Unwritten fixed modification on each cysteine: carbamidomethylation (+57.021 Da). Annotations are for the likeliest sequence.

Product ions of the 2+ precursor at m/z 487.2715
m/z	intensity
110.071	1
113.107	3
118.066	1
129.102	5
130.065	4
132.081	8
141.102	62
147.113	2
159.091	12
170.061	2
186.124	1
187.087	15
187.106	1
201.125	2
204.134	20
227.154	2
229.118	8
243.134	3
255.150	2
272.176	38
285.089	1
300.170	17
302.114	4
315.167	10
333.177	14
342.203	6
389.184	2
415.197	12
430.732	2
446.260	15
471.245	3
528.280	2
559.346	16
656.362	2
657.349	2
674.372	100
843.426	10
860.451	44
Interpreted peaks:
674.37 y6
860.45 y7
272.18 a2
204.13 y2
300.17 b2
559.35 y5
446.26 y4
333.18 y3
415.20 b3
159.09 immonium W
315.17 y3-H2O
843.43 y7-NH3
229.12 DL internal
342.20 DLL internal
129.10 y1-H2O
302.11 WD internal
471.25 DLLE internal
243.13 LE internal
528.28 b4
657.35 y6-NH3
201.13 DL-CO internal
656.36 y6-H2O
147.11 y1
430.73 y7++
187.11 y2-NH3
186.12 y2-H2O
Likeliest peptide: LWDLLEGK [99%]
Modifications: none
Formula: C46H72N10O13
Calculated mass: 972.5280 Da
Error: +0.4 ppm
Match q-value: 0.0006
Protein match: Caprin-1 (CAPRIN1, Q14444)
Position in protein: 214-221
Organism: Homo sapiens
Peptide ends: one end was not made by the enzyme

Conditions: The sample under study is from Homo sapiens. Sample conditions: strain: HEK293T; material: cell lysate immunoprecipitate; genotype: overexpression of tagged ZMYND8, ubiquitin and SPOP. Cleavage enzyme: trypsin. Acquired on LTQ Orbitrap Elite. The software merged each recognised isotope cluster into one peak at charge 1.